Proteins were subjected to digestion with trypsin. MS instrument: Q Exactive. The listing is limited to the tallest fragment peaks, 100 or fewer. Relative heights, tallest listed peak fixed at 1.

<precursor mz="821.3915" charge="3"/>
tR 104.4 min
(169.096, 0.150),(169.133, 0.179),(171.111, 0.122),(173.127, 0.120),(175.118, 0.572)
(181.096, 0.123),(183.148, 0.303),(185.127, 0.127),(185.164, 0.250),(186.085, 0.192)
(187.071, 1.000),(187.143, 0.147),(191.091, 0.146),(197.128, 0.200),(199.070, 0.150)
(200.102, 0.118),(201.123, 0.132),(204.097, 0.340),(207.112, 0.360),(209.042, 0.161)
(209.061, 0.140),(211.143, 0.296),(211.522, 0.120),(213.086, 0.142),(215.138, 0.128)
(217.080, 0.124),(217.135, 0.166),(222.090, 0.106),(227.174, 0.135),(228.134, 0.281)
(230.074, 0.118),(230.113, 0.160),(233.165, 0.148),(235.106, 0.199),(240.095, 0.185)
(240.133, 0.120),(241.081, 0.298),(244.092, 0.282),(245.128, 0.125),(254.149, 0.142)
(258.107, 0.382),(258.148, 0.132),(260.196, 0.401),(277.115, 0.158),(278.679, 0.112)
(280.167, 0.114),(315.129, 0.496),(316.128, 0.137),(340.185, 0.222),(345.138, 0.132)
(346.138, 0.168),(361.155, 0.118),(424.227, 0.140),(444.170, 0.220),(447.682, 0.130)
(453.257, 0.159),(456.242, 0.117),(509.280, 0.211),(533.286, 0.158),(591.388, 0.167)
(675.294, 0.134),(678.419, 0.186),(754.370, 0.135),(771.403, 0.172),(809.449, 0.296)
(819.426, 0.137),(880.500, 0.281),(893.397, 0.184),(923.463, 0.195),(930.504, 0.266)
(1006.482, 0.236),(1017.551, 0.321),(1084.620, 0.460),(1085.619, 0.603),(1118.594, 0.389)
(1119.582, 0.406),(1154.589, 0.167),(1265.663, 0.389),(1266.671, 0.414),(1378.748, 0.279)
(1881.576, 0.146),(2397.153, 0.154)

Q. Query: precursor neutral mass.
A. (m/z − 1.00728) × 3 = 2461.153 Da.

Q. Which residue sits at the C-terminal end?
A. Lysine, symbol K.

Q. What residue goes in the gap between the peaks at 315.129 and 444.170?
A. Observed 129.041, residue mass 129.043, matched to glutamate (E).

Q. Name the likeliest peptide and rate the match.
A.
- DAQESFENYLFTHAMSFALLK [very high]

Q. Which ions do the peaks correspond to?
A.
187.071  b2
187.143  y3++
260.196  y2
315.129  b3
345.138  int QES
444.170  b4
509.280  y9++
591.388  y5
678.419  y6
771.403  y13++
809.449  y7
819.426  y14-H2O++
880.500  y8
1017.551  y9
1118.594  y10
1265.663  y11
1266.671  y11 M+1
1378.748  y12

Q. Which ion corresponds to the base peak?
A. For m/z 187.071, the assignment is b2: the first 2 residues (DA), charge 1+.

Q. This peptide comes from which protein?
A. HPr kinase (NITMOv2_2455, A0A0K2GD44), residues 108 to 128.